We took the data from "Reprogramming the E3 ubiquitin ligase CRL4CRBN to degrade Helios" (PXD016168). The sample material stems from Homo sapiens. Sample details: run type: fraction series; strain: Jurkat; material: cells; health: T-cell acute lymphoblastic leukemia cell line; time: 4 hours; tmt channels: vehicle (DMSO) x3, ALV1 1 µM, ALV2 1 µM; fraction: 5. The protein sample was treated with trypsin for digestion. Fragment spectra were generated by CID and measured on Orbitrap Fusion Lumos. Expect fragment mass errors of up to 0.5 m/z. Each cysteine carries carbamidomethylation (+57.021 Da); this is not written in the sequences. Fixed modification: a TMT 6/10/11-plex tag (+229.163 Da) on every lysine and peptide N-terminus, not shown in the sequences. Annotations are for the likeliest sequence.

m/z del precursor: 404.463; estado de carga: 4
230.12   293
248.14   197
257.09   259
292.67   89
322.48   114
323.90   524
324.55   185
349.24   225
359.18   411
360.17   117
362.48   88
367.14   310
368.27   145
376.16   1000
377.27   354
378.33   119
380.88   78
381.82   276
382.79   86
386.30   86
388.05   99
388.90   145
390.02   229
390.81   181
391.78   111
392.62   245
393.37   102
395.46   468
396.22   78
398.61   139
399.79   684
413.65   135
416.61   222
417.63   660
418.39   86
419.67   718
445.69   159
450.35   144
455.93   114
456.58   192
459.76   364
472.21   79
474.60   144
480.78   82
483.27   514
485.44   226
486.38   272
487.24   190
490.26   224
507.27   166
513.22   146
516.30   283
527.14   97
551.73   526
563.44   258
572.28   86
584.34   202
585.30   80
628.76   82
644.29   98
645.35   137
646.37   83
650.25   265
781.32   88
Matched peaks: 349.24 y4++, 359.18 b1, 360.17 b1 isotope, 376.16 y1, 377.27 y1 isotope, 417.63 y5++, 419.67 y8+++, 459.76 b5++, 472.21 b2-H2O, 483.27 y6++, 490.26 b2, 513.22 y2, 516.30 b6++, 551.73 b7++, 563.44 y7++, 584.34 y3, 585.30 y3 isotope, 628.76 y8++, 650.25 b3, 781.32 b4
Top candidate: EMCMHIAHK - confident, 99%
Modifications: only the fixed ones | Molecular formula: C63[13C]8H117N17[15N]2O17S3 | Bond coverage: 8 of 8 | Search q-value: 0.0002 | Protein match: Unconventional myosin-VIIb (MYO7B, Q6PIF6) | Position in protein: 1221-1229 | Residues the ladder does not order: none